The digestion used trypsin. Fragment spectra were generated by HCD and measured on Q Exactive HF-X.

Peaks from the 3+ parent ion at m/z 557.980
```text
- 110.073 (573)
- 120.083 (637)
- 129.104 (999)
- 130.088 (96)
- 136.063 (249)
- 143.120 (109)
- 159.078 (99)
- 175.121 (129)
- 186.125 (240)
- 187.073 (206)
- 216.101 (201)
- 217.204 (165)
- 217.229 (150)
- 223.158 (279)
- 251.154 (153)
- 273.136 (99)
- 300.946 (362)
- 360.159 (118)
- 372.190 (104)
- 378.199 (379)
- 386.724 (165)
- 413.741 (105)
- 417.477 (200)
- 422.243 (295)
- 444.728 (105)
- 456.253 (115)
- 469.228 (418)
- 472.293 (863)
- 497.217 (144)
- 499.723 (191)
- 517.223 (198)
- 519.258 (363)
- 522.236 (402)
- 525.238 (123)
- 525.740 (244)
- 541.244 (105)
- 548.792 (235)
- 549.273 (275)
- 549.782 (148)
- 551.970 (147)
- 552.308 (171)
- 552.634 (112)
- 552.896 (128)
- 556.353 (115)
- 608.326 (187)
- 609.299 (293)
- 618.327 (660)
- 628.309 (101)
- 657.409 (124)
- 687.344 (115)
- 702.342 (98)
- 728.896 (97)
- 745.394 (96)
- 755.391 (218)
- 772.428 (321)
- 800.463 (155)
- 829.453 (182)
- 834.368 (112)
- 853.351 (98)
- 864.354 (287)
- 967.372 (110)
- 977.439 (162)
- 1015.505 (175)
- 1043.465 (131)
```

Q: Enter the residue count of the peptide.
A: It contains 16 residues.

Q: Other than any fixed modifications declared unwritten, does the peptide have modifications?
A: Yes, it carries deamidation on N10.

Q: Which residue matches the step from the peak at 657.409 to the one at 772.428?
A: The peaks are 115.019 apart, matching asparagine (N) with deamidation with residue mass 115.027.

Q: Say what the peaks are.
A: 175.121 y1; 472.293 y4; 657.409 y6; 772.428 y7; 386.724 y7^2; 422.243 y8^2; 608.326 y12^2; 728.896 y14^2; 556.353 b5; 829.453 b8; 1015.505 b10; 549.782 y11-H2O^2; 551.970 parent-H2O^3; 552.308 parent-NH3^3; 372.190 internal AN[Deamidated]GK

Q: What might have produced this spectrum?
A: KSQIVGTDAN[Deamidated]GKPVTR, confident, 99%